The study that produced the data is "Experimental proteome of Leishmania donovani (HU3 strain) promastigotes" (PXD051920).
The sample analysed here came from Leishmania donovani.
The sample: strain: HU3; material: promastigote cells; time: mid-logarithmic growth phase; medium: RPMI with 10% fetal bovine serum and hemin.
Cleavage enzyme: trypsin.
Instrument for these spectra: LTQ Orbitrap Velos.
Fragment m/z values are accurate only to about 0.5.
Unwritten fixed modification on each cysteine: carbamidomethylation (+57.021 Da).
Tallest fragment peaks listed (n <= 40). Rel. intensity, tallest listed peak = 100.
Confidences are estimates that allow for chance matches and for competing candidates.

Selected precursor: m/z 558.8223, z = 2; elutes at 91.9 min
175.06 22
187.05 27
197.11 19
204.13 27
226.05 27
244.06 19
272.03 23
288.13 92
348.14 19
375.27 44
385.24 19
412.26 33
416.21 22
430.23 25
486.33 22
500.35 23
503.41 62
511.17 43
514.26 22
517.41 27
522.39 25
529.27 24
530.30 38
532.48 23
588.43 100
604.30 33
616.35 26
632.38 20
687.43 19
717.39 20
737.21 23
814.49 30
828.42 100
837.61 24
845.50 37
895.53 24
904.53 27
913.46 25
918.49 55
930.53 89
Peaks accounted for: b2 187.05; y2 204.13; b4-H2O 412.26; y4 416.21; b4 430.23; y5-NH3 500.35; y5 517.41; b5 529.27; y6 588.43; y7 687.43; b8 814.49; b9-H2O 895.53; b9 913.46; y9 930.53
Proposed sequence: SVDQVATLVGK - secure
Monoisotopic mass: 1115.6186 Da
Precursor error: +10.2 ppm
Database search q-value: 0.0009
Neutral mass: 1115.630 Da
Order not fixed by the main ion series: S1-V2, D3-Q4, G10-K11